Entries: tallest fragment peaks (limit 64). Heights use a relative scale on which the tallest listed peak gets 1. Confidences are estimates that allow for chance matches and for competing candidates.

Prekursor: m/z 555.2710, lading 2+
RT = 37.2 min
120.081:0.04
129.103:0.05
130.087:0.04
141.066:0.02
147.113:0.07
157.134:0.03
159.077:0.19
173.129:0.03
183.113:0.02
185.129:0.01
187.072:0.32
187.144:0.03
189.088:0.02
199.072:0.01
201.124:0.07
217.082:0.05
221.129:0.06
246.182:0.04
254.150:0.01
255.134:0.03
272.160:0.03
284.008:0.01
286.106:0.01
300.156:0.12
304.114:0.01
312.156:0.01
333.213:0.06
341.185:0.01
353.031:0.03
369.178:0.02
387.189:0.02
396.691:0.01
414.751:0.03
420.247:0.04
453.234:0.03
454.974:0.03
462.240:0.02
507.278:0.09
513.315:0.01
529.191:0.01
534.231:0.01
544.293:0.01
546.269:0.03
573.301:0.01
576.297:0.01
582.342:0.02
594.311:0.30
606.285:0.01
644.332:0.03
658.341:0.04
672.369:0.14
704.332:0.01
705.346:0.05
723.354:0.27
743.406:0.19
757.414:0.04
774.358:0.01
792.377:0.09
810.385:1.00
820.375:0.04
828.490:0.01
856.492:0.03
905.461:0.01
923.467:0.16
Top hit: DALSESSSSVK
Posterior probability: 99%
Other contenders: none found
Mods: none | Elemental formula: C44H76N12O21 | Precursor error: +2.4 ppm | Matched intensity: 78% | Bonds covered: 9 of 10 | Order not fixed by the main ion series: D1-A2
Interpreted peaks:
810.385	y8
187.072	b2
594.311	y6
723.354	y7
159.077	a2
923.467	y9
300.156	b3
792.377	y8-H2O
507.278	y5
147.113	y1
201.124	internal-LS
333.213	y3
705.346	y7-H2O
129.103	y1-H2O
217.082	internal-SE
420.247	y4
246.182	y2
130.087	y1-NH3
453.234	y9-H2O²⁺
157.134	internal-AL-CO
173.129	internal-LS-CO
546.269	p-H2O²⁺
272.160	a3
189.088	internal-SE-CO
462.240	y9²⁺
369.178	b4-H2O
183.113	internal-LS-H2O
387.189	b4
199.072	internal-SE-H2O
576.297	y6-H2O
396.691	y8-H2O²⁺
304.114	internal-SES
905.461	y9-H2O
185.129	internal-AL
286.106	internal-SES-H2O

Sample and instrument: The biological material was derived from Homo sapiens. MS2 fragmentation method: HCD.